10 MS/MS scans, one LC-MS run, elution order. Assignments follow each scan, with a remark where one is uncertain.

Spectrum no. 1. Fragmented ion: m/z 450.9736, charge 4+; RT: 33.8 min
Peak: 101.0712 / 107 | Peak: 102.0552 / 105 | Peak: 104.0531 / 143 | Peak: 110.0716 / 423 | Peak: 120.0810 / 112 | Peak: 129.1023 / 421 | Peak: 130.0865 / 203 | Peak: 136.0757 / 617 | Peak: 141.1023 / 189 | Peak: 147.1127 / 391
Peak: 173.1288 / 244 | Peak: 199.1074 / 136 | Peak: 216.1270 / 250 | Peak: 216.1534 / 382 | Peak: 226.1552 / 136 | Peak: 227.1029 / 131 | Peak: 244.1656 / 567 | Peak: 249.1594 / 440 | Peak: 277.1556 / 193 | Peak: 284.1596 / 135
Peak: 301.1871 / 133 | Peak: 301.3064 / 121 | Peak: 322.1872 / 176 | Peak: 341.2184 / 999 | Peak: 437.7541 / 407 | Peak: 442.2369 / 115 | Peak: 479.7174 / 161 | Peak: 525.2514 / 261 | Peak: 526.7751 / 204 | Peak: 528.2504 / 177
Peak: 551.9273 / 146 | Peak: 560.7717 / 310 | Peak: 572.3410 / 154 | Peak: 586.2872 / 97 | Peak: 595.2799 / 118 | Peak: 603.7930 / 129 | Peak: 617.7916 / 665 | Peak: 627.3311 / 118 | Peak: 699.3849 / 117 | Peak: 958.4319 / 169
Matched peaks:
101.0712: imm(Q)
102.0552: imm(E)
104.0531: imm(M)
110.0716: imm(H)
129.1023: y1-18
130.0865: y1-17
136.0757: imm(Y)
147.1127: y1
199.1074: int PE-28
226.1552: y2-18
227.1029: int PE
244.1656: y2
249.1594: a2
277.1556: b2
284.1596: y5^2+
341.2184: y3
525.2514: b8^2+
560.7717: b9^2+
617.7916: b10^2+
Top candidate: YLYGRHMQANPEPPK, probable
Molecular formula: C81H121N23O22S
Precursor mass error: -6.9 ppm
Intensity explained: 63%
Bond coverage: 7 of 14
Source protein: Ras suppressor protein 1 (Rsu1, Q01730)

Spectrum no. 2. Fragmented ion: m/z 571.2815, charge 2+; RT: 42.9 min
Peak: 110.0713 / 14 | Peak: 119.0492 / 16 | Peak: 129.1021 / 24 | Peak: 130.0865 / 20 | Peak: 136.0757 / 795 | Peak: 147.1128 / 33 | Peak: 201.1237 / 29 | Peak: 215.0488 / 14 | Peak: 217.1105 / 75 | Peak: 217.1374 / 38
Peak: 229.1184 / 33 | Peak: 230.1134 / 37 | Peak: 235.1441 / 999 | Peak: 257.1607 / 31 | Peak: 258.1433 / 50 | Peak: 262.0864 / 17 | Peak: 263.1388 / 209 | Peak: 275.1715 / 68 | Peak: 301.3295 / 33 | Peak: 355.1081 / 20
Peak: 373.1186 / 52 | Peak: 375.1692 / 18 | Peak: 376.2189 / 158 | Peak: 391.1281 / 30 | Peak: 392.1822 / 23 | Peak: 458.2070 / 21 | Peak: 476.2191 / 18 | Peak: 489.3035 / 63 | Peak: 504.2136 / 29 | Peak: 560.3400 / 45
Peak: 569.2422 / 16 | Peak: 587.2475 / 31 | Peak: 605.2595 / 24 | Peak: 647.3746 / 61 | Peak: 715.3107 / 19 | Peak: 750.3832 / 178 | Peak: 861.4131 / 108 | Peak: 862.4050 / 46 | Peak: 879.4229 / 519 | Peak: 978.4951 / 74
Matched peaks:
129.1021: y1-18
130.0865: y1-17
136.0757: imm(Y)
147.1128: y1
201.1237: int VE-28
229.1184: int VE
230.1134: int TQ
235.1441: a2
257.1607: y2-18
258.1433: y2-17
262.0864: int CSA
263.1388: b2
275.1715: y2
375.1692: int CSAL
376.2189: y3
391.1281: int ECSA
392.1822: b3
489.3035: y4
560.3400: y5
647.3746: y6
750.3832: y7
861.4131: y8-18
862.4050: y8-17
879.4229: y8
978.4951: y9
Top candidate: YVECSALTQK, confident
Molecular formula: C49H80N12O17S
Precursor mass error: -0.1 ppm
Intensity explained: 90%
Bond coverage: 9 of 9

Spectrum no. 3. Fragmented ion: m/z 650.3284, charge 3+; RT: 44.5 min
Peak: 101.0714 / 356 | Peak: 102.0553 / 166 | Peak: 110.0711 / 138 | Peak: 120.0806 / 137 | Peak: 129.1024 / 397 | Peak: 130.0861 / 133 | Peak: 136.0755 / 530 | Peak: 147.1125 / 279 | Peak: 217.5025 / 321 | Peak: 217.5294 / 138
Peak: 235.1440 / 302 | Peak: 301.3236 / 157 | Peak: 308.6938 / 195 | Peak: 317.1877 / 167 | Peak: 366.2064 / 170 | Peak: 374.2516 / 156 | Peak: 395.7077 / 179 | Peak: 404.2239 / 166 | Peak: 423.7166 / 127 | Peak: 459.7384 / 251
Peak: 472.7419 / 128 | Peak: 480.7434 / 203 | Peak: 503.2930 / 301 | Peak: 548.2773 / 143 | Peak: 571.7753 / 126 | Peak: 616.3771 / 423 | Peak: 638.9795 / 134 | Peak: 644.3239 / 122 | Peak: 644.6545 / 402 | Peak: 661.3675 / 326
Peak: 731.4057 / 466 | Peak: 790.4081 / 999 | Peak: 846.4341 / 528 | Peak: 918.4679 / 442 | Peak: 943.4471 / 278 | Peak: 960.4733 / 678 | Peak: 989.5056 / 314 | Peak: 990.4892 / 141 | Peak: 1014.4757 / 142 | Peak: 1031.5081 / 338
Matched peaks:
101.0714: imm(Q)
102.0553: imm(E)
129.1024: y1-18
130.0861: y1-17
136.0755: imm(Y)
147.1125: y1
235.1440: a2
308.6938: y5^2+
366.2064: y6^2+
374.2516: y3
395.7077: b6^2+
423.7166: y7^2+
459.7384: b7^2+
480.7434: y8^2+
503.2930: y4
548.2773: b4
571.7753: y10-17^2+
616.3771: y5
644.3239: parent-18^3+
644.6545: parent-17^3+
661.3675: b5
731.4057: y6
790.4081: b6
846.4341: y7
918.4679: b7
943.4471: y8-17
960.4733: y8
989.5056: b8
1014.4757: y9-17
1031.5081: y9
Top candidate: YVRELEQANDDLERAK, confident
Molecular formula: C82H133N25O30
Precursor mass error: -0.8 ppm
Intensity explained: 85%
Bond coverage: 11 of 15
Source protein: Nuclear distribution protein nudE-like 1 (Ndel1, Q9ERR1)

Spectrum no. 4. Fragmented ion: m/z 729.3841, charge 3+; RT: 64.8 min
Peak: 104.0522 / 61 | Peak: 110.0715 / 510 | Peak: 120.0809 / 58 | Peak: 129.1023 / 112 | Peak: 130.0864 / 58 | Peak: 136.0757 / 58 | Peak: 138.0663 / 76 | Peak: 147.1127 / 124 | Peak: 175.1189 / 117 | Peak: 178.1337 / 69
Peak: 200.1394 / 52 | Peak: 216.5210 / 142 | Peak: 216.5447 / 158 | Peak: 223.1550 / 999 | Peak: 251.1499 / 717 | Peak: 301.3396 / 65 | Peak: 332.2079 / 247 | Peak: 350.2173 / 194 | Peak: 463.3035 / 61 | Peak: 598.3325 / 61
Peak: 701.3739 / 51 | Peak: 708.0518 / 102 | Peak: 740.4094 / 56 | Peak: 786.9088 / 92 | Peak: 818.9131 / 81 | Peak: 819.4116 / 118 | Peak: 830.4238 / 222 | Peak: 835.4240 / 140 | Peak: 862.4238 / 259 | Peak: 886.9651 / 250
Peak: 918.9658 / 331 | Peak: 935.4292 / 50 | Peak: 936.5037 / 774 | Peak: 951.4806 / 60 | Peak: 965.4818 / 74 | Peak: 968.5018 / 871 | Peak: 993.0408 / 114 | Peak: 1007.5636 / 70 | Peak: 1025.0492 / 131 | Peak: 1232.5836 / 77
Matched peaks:
104.0522: imm(M)
110.0715: imm(H)
136.0757: imm(Y)
175.1189: y1
223.1550: a2
251.1499: b2
332.2079: b3-18
350.2173: b3
463.3035: b4
708.0518: parent-64^3+
740.4094: y6-17
786.9088: y15-64^2+
818.9131: y15^2+
819.4116: y15^2+ 13C
830.4238: y16-64^2+
862.4238: y16^2+
886.9651: y17-64^2+
918.9658: y17^2+
936.5037: y18-64^2+
968.5018: y18^2+
993.0408: y19-64^2+
1007.5636: y9-17
1025.0492: y19^2+
Top candidate: HIVLSGGSTM[+15.9949]YPGLPSRLER, probable
Molecular formula: C95H156N28O29S
Precursor mass error: -0.4 ppm
Intensity explained: 82%
Bond coverage: 6 of 19
Source protein: Actin-related protein 2 (Actr2, P61161)

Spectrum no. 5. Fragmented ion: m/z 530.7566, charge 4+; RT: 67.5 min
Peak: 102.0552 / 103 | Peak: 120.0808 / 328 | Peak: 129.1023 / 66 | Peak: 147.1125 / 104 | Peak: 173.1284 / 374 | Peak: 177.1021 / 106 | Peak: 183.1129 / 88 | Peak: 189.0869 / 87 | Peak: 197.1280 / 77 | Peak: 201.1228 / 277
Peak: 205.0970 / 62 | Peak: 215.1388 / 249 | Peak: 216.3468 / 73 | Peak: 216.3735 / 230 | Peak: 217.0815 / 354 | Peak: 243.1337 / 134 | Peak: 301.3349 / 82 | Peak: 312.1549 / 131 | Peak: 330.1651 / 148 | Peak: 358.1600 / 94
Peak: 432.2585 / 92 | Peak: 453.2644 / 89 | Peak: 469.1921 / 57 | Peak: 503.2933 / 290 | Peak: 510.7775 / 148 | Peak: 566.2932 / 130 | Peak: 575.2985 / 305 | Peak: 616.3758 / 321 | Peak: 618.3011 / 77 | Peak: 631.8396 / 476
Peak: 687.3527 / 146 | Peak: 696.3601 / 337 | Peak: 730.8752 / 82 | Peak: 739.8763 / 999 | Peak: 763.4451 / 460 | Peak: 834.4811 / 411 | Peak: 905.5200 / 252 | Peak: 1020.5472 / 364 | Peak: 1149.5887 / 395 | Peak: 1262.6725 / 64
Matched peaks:
102.0552: imm(E)
120.0808: imm(F)
129.1023: y1-18
147.1125: y1
177.1021: a2
205.0970: b2
432.2585: y3
503.2933: y4
618.3011: y11^2+
Top candidate: GFGFVTFETSSDADRAREK, probable
Molecular formula: C92H138N26O32
Precursor mass error: +0.1 ppm
Intensity explained: 14%
Bond coverage: 5 of 18
Source protein: RNA binding protein fox-1 homolog 3 (Rbfox3, Q8BIF2)

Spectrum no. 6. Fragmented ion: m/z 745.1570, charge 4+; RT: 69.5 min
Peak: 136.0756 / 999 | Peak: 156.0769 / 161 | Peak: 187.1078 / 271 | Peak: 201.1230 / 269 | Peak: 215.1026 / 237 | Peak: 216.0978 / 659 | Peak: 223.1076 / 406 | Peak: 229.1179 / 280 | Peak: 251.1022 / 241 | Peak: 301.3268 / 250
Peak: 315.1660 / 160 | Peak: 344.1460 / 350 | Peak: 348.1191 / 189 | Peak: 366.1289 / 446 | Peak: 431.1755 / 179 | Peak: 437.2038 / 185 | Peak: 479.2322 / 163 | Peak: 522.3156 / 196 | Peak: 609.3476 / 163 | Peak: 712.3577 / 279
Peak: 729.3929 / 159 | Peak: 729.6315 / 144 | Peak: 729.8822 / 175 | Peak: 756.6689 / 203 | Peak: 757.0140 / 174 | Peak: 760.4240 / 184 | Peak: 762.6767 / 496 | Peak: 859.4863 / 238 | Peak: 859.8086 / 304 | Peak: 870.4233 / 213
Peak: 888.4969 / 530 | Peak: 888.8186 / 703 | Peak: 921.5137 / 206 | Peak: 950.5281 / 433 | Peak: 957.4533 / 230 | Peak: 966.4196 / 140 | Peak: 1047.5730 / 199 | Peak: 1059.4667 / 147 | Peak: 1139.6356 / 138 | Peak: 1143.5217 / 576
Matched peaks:
216.0978: b2
315.1660: b3
859.4863: y26^3+
888.4969: y27^3+
921.5137: y28^3+
950.5281: y18^2+
1047.5730: y20^2+
1139.6356: y22^2+
Top candidate: TNVSGGAIALGHPLGGSGSRITAHLVHELR, possible

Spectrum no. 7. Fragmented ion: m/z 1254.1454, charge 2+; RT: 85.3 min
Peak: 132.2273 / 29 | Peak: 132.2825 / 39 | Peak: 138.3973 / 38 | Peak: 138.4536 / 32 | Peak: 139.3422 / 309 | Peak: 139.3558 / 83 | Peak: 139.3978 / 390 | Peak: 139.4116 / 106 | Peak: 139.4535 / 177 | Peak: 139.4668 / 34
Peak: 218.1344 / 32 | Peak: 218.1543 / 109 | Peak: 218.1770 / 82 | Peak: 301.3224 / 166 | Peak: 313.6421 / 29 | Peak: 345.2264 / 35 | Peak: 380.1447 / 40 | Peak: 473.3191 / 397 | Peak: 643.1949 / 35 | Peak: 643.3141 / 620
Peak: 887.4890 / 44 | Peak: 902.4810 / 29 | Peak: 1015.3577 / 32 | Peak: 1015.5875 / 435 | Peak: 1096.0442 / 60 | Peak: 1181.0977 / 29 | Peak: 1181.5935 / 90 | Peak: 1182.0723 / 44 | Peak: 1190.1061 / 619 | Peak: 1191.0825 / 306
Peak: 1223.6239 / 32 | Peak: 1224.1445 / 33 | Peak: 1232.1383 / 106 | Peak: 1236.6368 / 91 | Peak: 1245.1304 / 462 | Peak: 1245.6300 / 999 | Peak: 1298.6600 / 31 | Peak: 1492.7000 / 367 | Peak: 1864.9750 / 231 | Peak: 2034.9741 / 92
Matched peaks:
473.3191: y4
643.3141: b7
1015.5875: y9
1096.0442: b22^2+
1181.0977: b24^2+
1245.1304: parent-18^2+
1245.6300: parent-17^2+
1492.7000: b16
1864.9750: y18
2034.9741: b21
Top candidate: RGTGGVDTAATGSVFDISNLDRLGK, possible

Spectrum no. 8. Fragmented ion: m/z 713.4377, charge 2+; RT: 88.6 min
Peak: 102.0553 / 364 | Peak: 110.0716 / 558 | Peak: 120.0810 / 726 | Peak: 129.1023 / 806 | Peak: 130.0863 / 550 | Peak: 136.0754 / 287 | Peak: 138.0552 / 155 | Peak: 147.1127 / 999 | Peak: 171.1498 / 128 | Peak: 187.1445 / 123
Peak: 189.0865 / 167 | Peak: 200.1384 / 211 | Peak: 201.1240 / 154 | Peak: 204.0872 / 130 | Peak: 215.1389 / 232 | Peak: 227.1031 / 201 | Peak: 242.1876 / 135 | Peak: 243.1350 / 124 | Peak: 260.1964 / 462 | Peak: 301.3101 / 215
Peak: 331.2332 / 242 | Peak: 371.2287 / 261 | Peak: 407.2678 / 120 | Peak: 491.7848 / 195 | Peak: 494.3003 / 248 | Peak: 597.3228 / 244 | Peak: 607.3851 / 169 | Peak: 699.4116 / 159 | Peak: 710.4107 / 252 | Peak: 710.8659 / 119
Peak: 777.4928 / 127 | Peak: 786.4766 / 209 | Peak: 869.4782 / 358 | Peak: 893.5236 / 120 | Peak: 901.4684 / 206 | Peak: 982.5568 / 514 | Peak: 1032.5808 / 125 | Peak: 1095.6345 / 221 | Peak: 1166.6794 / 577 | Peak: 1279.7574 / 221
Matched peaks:
102.0553: imm(E)
129.1023: y1-18
130.0863: y1-17
147.1127: y1
242.1876: y2-18
260.1964: y2
331.2332: y3
491.7848: b8^2+
869.4782: b7
982.5568: b8
1095.6345: b9
1166.6794: b10
1279.7574: b11
Top candidate: LRVLEEELLALK, probable
Molecular formula: C65H116N16O19
Precursor mass error: +0.4 ppm
Intensity explained: 49%
Bond coverage: 5 of 11
Source protein: 3-hydroxyisobutyryl-CoA hydrolase, mitochondrial (Hibch, Q8QZS1)

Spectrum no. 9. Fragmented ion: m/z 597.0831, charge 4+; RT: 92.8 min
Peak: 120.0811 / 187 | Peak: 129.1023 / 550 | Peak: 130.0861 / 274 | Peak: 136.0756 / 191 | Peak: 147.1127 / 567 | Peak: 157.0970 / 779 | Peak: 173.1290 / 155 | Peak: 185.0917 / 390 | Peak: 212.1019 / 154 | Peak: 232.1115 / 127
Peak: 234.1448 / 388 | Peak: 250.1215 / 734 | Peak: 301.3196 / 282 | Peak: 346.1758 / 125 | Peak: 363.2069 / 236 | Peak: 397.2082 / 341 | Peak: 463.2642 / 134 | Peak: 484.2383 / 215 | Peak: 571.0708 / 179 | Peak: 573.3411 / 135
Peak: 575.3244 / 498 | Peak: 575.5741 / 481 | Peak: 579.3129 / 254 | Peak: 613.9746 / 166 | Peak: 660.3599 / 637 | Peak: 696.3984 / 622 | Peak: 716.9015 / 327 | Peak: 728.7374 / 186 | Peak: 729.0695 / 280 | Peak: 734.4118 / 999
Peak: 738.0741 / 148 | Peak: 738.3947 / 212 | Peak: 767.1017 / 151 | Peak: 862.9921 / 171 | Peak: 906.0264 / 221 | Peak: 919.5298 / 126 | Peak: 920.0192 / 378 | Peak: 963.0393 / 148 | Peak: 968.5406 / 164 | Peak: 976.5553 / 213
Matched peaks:
120.0811: imm(F)
129.1023: y1-18
130.0861: y1-17
147.1127: y1
157.0970: a2
185.0917: b2
212.1019: int PN
232.1115: y2-18
250.1215: y2
346.1758: y3-17
363.2069: y3
573.3411: y5
575.3244: y21^4+
575.5741: y21^4+ 13C
660.3599: y12^2+
696.3984: y19^3+
716.9015: y13^2+
734.4118: y20^3+
Top candidate: SPNGTIRNILGGTVFREPIICK, probable
Molecular formula: C105H177N31O30S
Precursor mass error: +1.4 ppm
Intensity explained: 62%
Bond coverage: 9 of 21
Source protein: Isocitrate dehydrogenase [NADP], mitochondrial (Idh2, P54071)

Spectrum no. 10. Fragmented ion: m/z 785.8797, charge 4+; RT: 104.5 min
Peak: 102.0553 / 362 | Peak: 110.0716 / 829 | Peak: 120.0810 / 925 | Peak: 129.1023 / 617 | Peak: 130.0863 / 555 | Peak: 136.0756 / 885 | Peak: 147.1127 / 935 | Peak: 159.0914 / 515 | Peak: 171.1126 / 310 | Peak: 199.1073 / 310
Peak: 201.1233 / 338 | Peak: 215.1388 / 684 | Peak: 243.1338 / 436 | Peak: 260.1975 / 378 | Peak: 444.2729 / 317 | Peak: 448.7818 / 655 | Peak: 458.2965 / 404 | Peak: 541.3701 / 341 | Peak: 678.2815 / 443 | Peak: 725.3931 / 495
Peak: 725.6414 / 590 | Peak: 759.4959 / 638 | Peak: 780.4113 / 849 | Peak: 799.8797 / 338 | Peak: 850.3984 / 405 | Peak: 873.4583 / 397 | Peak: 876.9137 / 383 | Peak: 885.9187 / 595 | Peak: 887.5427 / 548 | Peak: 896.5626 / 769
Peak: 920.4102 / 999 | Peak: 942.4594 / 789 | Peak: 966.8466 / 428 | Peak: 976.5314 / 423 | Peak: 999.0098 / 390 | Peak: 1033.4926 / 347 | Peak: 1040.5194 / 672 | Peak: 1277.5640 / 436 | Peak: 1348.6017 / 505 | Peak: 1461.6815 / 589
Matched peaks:
102.0553: imm(E)
110.0716: imm(H)
120.0810: imm(F)
129.1023: y1-18
130.0863: y1-17
136.0756: imm(Y)
147.1127: y1
159.0914: imm(W)
201.1233: a2
873.4583: y8
1033.4926: y17-17^2+
Top candidate: LDPGSEETQTLVREYFSWEGTFQHVGK, possible
Looks chimeric with: RYNEDLELEDAIHTAILTLK (3+), giving y2 260.1975, b5 678.2815, y7 759.4959, y8 896.5626, b7 920.4102, b10 1277.5640, b11 1348.6017, b12 1461.6815

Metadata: Sample: Mus musculus. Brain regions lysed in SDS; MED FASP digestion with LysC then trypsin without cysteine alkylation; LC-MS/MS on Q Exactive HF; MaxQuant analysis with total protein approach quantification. Conditions of this sample: strain: C57BL/10J; extract: SDS lysate, MED FASP LysC and trypsin digest. The enzyme used for digestion was trypsin. Acquisition: HCD on Q Exactive HF.